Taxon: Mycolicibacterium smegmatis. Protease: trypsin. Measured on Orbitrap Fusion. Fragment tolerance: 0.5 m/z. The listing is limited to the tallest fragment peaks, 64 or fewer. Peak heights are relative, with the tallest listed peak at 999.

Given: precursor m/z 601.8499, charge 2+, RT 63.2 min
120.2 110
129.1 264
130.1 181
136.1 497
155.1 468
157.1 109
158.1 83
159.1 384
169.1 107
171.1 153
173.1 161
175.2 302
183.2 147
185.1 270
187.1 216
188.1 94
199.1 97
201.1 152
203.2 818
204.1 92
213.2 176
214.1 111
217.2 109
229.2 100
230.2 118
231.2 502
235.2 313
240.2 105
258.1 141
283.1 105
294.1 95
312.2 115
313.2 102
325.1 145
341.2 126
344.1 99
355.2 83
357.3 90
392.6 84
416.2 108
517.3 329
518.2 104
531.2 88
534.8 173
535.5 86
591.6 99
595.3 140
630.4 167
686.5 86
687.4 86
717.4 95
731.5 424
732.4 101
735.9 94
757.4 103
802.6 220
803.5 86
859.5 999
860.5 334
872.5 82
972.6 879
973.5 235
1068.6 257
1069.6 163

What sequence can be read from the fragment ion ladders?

Precursor m/z = 601.8499, charge = 2+, neutral mass = 1201.685 Da.

y ions in order from the C-terminus, measured from water plus a proton (19.018):
y1 175.2: +156.2 = R
y3 416.2: +241.0 = maybe K/Q + L/I; order not shown
y4 517.3: +101.1 = T
y5 630.4: +113.1 = L/I
y6 731.5: +101.1 = T
y7 802.6: +71.1 = A
y8 859.5: +56.9 = G
y9 972.6: +113.1 = L/I
MH+ exceeds the last y ion by 230.1, corresponding to maybe D + D, or E + T, or M + V; order not shown

We read the b series from the N-terminus, starting from a proton (1.007):
b2 231.2: +230.2 = maybe D + D, or E + T, or M + V; order not shown
b3 344.1: +112.9 = L/I
b ion 686.5: +342.4 = maybe R + W; order not shown

What the steps support is <gap 230.2>LGATLT<gap 241.0>R; they leave the rest open. L stands for leucine or isoleucine, which have the same mass.

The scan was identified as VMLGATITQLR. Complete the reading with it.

230.2 Da is VM, whose residues add up to 230.109.
241.0 Da is QL, whose residues add up to 241.143.
Calculated mass 1201.685 Da; observed 1201.685 Da.

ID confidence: confident
Annotated peaks:
ion	m/z
y8+	859.5
y9+	972.6
a2+	203.2
b2+	231.2
y6+	731.5
y8+ isotope	860.5
y4+	517.3
y1+	175.2
y9+ isotope	973.5
y7+	802.6
b2-H2O+	213.2
y5+	630.4
y1-H2O+	157.1
y3+	416.2
y4+ isotope	518.2
y6+ isotope	732.4
b3+	344.1
b7+	686.5
y7+ isotope	803.5